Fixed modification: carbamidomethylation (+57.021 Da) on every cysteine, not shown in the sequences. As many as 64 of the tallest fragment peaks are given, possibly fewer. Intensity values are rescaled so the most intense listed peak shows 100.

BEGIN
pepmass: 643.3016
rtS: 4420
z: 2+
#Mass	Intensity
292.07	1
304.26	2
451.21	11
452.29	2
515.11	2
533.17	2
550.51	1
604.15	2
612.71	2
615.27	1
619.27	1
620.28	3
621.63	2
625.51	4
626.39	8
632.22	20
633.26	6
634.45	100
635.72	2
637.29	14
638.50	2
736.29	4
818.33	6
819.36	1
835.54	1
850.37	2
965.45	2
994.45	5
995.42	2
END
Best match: QYGSNVWFER - very strong
Elemental formula: C59H80N16O17
Calculated mass: 1284.5887 Da
Mass error: -0.1 ppm
Share of listed intensity explained: 86%
Protein match: Isoleucine--tRNA ligase (ileS, A0A7V9Z528)
Taxon: Thermaerobacillus caldiproteolyticus
Residues whose order the peaks leave open: Q1-Y2, G3-S4, E9-R10
Explained peaks: b2 = 292.07; y2 = 304.26; y3 = 451.21; y3 isotope = 452.29; b5-NH3 = 533.17; y4-NH3 = 620.28; b6-NH3 = 632.22; b6-NH3 isotope = 633.26; precursor-H2O 2+ = 634.45; y4 = 637.29; y5 = 736.29; b7-NH3 = 818.33; b7-NH3 isotope = 819.36; y6 = 850.37; y8 = 994.45; y8 isotope = 995.42

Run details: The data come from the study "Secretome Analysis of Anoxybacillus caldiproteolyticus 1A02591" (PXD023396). Sample origin: Thermaerobacillus caldiproteolyticus. Secreted proteases of a thermophilic deep-sea hydrothermal vent bacterium were surveyed to understand its role in organic nitrogen degradation. The strain was grown in casein medium and the culture supernatant proteome was analysed in a single run. Sample details: strain: 1A02591; material: culture supernatant (secretome); medium: casein medium (0.3% casein, 0.2% yeast extract, artificial seawater, pH 7.5); time: 12 h growth at 55°C; extract: TCA/acetone precipitated proteins, trypsin digest; genome: JAEILW000000000. Cleavage enzyme: trypsin. Data were collected with CID fragmentation on LTQ Orbitrap Elite. Expect fragment mass errors of up to 0.5 m/z.